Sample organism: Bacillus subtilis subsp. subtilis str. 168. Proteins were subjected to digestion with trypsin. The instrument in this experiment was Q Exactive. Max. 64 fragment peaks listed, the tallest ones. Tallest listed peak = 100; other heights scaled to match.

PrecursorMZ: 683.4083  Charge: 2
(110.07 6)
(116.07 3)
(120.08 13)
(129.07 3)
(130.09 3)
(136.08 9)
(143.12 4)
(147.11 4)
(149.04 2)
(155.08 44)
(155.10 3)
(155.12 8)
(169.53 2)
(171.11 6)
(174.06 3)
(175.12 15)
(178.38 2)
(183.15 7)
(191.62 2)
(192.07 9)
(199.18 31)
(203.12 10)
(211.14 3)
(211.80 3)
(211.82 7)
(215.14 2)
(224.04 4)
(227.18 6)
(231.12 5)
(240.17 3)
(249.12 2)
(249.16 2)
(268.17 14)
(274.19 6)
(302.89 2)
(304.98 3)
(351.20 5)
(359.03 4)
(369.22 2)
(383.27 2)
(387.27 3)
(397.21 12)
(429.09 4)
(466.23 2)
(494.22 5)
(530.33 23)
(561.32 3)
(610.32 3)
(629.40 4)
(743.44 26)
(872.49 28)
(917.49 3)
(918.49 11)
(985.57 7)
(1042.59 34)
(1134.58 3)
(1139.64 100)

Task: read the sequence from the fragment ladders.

A precursor at m/z 683.4083 with charge 2+ means a neutral mass of 1364.802 Da.

For the y series, read from the C-terminus and start from water plus a proton (19.018):
y1 175.12: +156.10 = R
y2 274.19: +99.07 = V
y3 387.27: +113.08 = L/I
y4 530.33: +143.06 = E(+14.02)
y5 629.40: +99.07 = V
y6 743.44: +114.04 = N
y7 872.49: +129.05 = E
y8 985.57: +113.08 = L/I
y9 1042.59: +57.02 = G
y10 1139.64: +97.05 = P
The whole peptide (MH+) lies 226.17 above the last y ion, matching tentatively L/I + L/I

From these steps alone: [gap 226.17]PGLENVE[Methyl]LVR. L stands for leucine or isoleucine, which have the same mass.

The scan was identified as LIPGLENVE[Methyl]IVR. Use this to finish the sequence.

LI weighs 226.168, for the gap of 226.17.
Its calculated mass is 1364.803 Da, and the precursor gives 1364.802.

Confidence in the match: 90%
Annotated peaks: 175.12 y1, 274.19 y2, 387.27 y3, 530.33 y4, 629.40 y5, 743.44 y6, 872.49 y7, 985.57 y8, 1042.59 y9, 1139.64 y10, 227.18 b2, 561.32 y10-H2O++, 199.18 a2, 143.12 internal GL-CO, 155.08 internal PG, 171.11 internal GL, 183.15 internal IP-CO, 211.14 internal IP, 268.17 internal IPG, 397.21 internal PGLE, 610.32 internal PGLENV